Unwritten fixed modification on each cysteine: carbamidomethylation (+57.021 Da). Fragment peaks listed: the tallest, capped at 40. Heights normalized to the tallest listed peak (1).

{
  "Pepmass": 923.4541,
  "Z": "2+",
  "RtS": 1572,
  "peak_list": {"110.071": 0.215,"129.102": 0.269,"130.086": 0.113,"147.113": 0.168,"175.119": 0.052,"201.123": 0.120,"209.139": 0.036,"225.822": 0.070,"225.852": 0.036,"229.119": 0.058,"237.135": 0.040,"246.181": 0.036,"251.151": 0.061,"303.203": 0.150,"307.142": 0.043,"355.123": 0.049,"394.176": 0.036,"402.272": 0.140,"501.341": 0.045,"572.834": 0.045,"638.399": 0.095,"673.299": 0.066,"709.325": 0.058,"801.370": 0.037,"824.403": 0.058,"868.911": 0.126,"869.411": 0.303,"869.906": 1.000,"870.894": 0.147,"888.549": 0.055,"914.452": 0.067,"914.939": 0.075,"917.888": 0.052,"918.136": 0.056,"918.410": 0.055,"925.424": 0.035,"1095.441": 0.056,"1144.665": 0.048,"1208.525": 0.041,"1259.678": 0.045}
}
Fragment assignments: imm H = 110.07 | y1-H2O = 129.10 | y1-NH3 = 130.09 | y1 = 147.11 | a2 = 201.12 | b2 = 229.12 | y2 = 246.18 | y3 = 303.20 | y4 = 402.27 | y5 = 501.34 | y11 2+ = 572.83 | y6 = 638.40 | b13 2+ = 673.30 | y8 = 888.55 | p-H2O 2+ = 914.45 | p-NH3 2+ = 914.94 | b11 = 1095.44 | y11 = 1144.67 | b12 = 1208.53
Ranking:
1) VEDSSSN[Ammonia-loss]GQAHIHVVGVK: 0.70

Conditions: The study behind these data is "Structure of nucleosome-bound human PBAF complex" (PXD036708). The sample under study is from Homo sapiens. Conditions of this sample: strain: Expi293F; material: purified recombinant PBAF complex bound to acetylated nucleosome; treatment: DSS cross-linking with ADP-BeF3. The digesting enzyme was trypsin. Tandem mass spectra were obtained on Q Exactive by means of HCD fragmentation.